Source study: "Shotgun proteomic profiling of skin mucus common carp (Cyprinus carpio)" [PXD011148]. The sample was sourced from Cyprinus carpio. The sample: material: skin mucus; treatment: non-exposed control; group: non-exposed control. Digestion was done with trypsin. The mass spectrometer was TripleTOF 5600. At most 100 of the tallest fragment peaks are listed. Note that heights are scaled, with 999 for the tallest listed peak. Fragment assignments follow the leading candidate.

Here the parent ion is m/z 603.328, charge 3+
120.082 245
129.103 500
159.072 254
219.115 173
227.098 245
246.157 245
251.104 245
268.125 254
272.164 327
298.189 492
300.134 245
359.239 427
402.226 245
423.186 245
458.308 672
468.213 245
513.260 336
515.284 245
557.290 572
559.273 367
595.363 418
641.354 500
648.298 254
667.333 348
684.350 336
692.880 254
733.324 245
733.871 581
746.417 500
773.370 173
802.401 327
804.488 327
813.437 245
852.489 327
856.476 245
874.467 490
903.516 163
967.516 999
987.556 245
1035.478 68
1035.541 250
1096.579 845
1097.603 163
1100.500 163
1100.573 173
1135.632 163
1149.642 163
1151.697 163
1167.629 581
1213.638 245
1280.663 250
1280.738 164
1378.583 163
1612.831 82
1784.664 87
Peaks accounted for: 246.157: y2, 359.239: y3, 458.308: y4, 595.363: y5, 298.189: y5²⁺, 852.489: y8, 967.516: y9, 1096.579: y10, 1167.629: y11, 1280.663: y12, 733.871: y14²⁺, 641.354: b7, 1100.500: b12, 667.333: b14-NH3²⁺
Proposed peptides: {"KAAAGELAEDSGLHVLAR": "confident, 99%"}
Molecular formula: C77H130N24O26; Cleavages seen: 11 of 17; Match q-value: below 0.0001; Measured neutral mass: 1806.962 Da; Residues the ladder does not order: K1-A4, G5-E6, S11-G12, A17-R18